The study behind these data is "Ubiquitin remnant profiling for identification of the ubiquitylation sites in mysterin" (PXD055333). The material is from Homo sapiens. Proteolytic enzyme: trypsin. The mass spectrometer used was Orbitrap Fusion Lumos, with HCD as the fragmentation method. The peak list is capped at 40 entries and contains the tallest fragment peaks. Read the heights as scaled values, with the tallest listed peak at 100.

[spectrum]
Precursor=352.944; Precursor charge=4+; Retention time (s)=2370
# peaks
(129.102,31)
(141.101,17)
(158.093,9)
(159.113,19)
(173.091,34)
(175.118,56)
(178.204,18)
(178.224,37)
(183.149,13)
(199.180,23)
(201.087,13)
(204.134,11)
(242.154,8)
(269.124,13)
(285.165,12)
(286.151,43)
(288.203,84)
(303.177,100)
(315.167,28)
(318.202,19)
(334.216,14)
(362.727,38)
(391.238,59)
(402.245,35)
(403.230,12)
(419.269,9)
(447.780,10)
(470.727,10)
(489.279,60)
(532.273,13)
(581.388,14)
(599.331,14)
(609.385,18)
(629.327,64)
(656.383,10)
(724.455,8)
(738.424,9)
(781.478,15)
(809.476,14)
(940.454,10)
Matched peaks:
m/z 175.118: y1
m/z 288.203: y2
m/z 403.230: y3
m/z 532.273: y4
m/z 629.327: y5
m/z 315.167: y5(2+)
m/z 940.454: y8
m/z 470.727: y8(2+)
m/z 158.093: y1-NH3
m/z 199.180: a2
Plausible peptides:
1. LLK(gg)SSHPEDLR 99%
PTMs: a diglycine remnant of ubiquitin on K3 | Elemental formula: C60H101N19O20 | Explained intensity: 30% | Protein: ADP-ribosylation factor-binding protein GGA1 (GGA1, Q9UJY5) | Precursor neutral mass: 1407.747 Da | Order not shown by the fragments: L1-K3, S4-H6